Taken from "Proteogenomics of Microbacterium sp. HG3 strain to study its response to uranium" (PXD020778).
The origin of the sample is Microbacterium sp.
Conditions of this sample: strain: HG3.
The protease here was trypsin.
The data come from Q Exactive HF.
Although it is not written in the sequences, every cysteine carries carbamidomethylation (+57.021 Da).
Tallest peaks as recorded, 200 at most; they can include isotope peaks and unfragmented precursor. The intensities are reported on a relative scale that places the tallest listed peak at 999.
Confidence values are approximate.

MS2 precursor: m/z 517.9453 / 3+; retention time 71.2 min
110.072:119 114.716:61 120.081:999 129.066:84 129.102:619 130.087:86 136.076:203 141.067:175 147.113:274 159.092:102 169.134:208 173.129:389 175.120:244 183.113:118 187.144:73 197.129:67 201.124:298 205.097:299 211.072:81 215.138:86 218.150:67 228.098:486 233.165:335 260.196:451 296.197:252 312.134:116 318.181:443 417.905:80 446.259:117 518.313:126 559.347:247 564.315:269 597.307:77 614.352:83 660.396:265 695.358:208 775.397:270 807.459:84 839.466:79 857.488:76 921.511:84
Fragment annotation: y1 +R at 175.120, y4 +FLE at 564.315, y5 +M at 695.358, b6 at 614.352, b2-NH3 at 183.113, b3-NH3 at 296.197, b9-H2O at 839.466, Imm-F at 120.081
Proposed peptide: KAISDVATAMFLER
Assignment confidence: 0.90
Modifications: none
Calculated monoisotopic mass: 1550.8127 Da
Precursor mass error: +0.9 ppm
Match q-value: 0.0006
Measured neutral mass: 1550.814 Da
Stretches of unproven order: K1-V6, A7-A9, F11-E13